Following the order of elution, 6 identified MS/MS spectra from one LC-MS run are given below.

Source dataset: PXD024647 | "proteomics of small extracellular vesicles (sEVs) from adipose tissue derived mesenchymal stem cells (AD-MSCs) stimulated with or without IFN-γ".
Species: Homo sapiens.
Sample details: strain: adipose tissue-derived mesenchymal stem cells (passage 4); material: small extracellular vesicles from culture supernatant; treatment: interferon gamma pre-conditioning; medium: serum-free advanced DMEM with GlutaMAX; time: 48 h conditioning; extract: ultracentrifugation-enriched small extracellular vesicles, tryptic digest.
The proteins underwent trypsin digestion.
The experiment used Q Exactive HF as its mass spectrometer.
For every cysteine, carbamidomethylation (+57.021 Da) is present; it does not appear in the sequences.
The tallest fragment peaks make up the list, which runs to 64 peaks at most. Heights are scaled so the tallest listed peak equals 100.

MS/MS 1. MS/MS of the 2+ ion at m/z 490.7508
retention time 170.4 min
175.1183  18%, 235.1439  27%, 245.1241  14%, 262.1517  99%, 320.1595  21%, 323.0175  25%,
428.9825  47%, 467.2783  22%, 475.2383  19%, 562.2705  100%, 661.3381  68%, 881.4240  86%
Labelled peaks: y1 175.1183; b3 320.1595; y4 475.2383; y5 562.2705; y6 661.3381; y8 881.4240
Likeliest peptide: VGYVSGWGR
Confidence: 98%
Residues the ladder does not order: G2-Y3, G6-G8

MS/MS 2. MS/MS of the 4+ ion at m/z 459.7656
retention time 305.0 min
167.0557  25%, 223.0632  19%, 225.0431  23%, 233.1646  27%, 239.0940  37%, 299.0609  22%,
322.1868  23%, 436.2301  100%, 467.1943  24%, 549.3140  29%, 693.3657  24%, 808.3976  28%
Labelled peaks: y2 322.1868; y3 436.2301; y4 549.3140; y6 693.3657; y7 808.3976
Likeliest peptide: KKADIVFLLDGSINFR
Confidence: 90%
Residues the ladder does not order: K1-L9, G11-S12, F15-R16

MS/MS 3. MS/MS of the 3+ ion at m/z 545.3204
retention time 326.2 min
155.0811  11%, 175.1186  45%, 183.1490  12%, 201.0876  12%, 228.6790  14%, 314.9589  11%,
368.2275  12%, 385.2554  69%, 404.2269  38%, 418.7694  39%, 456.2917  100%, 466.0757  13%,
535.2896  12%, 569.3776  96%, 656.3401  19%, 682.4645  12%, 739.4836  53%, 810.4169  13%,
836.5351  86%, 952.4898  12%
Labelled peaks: int. PG 155.0811; y1 175.1186; y3-17 368.2275; y3 385.2554; y8^2 418.7694; y4 456.2917; y5 569.3776; int. PLQGM[Oxidation]L 656.3401; y6 682.4645; y7 739.4836; y8 836.5351; b10 952.4898
Likeliest peptide: AAPLQGM[Oxidation]LPGLLAPLR
Confidence: 90%
Residues the ladder does not order: A1-L8, P14-L15

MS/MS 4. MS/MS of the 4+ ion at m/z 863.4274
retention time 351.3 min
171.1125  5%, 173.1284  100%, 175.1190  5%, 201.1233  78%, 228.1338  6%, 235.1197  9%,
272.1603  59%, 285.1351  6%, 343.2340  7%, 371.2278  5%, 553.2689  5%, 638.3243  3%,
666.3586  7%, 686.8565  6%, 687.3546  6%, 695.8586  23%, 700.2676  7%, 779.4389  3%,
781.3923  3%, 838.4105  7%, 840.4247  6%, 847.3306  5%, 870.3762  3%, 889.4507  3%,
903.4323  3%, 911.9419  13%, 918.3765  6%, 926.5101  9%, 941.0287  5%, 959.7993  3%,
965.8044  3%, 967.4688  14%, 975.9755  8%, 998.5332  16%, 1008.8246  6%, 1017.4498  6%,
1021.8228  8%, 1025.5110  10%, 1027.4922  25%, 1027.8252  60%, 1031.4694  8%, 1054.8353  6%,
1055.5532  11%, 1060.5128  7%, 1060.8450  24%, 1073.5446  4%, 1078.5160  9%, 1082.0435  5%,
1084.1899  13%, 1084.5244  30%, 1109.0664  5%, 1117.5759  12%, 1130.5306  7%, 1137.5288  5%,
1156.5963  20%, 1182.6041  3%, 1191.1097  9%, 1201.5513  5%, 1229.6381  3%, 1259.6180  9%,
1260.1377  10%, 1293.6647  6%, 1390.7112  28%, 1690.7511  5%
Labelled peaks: int. AV 171.1125; a2 173.1284; y1 175.1190; b2 201.1233; int. VQ 228.1338; int. PH 235.1197; b3 272.1603; int. FH 285.1351; a4 343.2340; b4 371.2278; y4 553.2689; y10-18^2 638.3243; y5 666.3586; y11-18^2 686.8565; y11-17^2 687.3546; y11^2 695.8586; y6 779.4389; y13^2 781.3923; y14^2 838.4105; y15-17^2 903.4323; y15^2 911.9419; y7 926.5101; y16-17^2 967.4688; y16^2 975.9755; y17^2 1025.5110; y26^3 1027.4922; y26^3 13C 1027.8252; y8 1055.5532; y27^3 1060.5128; y27^3 13C 1060.8450; y18-17^2 1073.5446; y18^2 1082.0435; y28^3 1084.1899; y28^3 13C 1084.5244; y19-17^2 1109.0664; y19^2 1117.5759; y9 1156.5963; y20-17^2 1182.6041; y20^2 1191.1097; y21^2 1259.6180; y10 1293.6647; y11 1390.7112
Likeliest peptide: SLAVGENDFHFALVQFNGNPHTEFLLNTYR
Confidence: 99%
Residues the ladder does not order: S1-L2, G5-F9, G18-N19, N27-Y29

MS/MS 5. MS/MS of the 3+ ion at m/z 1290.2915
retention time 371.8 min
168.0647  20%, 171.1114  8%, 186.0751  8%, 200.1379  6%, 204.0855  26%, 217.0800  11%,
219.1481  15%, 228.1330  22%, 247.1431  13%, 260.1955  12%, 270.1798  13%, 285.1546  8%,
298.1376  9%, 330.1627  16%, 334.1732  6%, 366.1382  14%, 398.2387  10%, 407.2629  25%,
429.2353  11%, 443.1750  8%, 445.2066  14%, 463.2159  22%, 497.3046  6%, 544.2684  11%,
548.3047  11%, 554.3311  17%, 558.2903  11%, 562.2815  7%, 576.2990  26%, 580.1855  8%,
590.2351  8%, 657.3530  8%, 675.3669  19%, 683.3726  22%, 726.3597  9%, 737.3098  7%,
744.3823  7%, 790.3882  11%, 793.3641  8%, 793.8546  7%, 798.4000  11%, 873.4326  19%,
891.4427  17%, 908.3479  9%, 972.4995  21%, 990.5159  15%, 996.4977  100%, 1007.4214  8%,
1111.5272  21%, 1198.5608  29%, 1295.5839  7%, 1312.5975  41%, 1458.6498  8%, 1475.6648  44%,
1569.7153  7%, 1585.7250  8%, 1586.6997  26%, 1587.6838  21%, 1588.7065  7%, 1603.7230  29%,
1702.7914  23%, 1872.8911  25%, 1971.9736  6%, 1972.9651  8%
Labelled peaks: int. GL 171.1114; int. QV-28 200.1379; int. SE 217.0800; a2 219.1481; int. QV 228.1330; b2 247.1431; y2 260.1955; int. VGL 270.1798; int. QVG 285.1546; int. SEI 330.1627; b3 334.1732; int. IQVG 398.2387; y3 407.2629; int. VSEI 429.2353; int. PTDE 443.1750; b4-18 445.2066; b4 463.2159; a5 548.3047; y4 554.3311; b5-18 558.2903; b5 576.2990; b6-18 657.3530; b6 675.3669; y5 683.3726; int. PTDEFF 737.3098; b7 790.3882; y13-18^2 793.3641; y13-17^2 793.8546; y6 798.4000; b8-18 873.4326; b8 891.4427; b9-18 972.4995; b9 990.5159; y8 996.4977; y9 1111.5272; y10 1198.5608; y11-17 1295.5839; y11 1312.5975; y12-17 1458.6498; y12 1475.6648; y13-18 1585.7250; y13-17 1586.6997; y13 1603.7230; y14 1702.7914; y16 1872.8911; y17 1971.9736; y17 13C 1972.9651
Likeliest peptide: FVSEIVDTVYEDGDSIQVGLVQYNSDPTDEFFLK
Confidence: 90%
Residues the ladder does not order: F1-V2, Y10-Q17, G19-L20, P27-T28, L33-K34

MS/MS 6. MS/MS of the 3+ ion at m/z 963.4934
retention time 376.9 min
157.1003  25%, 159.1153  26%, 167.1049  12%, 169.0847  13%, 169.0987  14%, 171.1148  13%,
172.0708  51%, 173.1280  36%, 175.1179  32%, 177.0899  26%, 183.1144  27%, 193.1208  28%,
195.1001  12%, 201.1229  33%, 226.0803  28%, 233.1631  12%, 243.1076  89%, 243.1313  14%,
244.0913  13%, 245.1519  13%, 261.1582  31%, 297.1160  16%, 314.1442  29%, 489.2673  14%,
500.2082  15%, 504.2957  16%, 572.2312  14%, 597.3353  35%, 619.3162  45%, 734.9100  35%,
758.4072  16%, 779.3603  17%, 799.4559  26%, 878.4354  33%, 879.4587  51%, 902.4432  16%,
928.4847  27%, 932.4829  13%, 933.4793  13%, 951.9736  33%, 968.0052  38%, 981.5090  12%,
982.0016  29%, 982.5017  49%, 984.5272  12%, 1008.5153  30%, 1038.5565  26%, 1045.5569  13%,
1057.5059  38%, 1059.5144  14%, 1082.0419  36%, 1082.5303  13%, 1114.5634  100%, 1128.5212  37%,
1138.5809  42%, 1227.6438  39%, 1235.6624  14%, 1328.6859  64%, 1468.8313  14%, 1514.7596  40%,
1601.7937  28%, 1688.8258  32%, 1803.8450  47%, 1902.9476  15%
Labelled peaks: b2 172.0708; y1 175.1179; b3-17 226.0803; int. IF-28 233.1631; b3 243.1076; int. IF 261.1582; b4-17 297.1160; b4 314.1442; int. DIIF 489.2673; b6 500.2082; y6 799.4559; y15^2 902.4432; y7 928.4847; y16^2 951.9736; y17^2 1008.5153; y18^2 1082.0419; y9 1114.5634; y19^2 1138.5809; y10 1227.6438; y11 1328.6859; y12 1514.7596; y13 1601.7937; y14 1688.8258; y15 1803.8450; y16 1902.9476
Likeliest peptide: NGAAADIIFLVDSSWTIGEEHFQLVR
Confidence: 99%
Residues the ladder does not order: N1-G2, A5-D6, G18-E19, H21-V25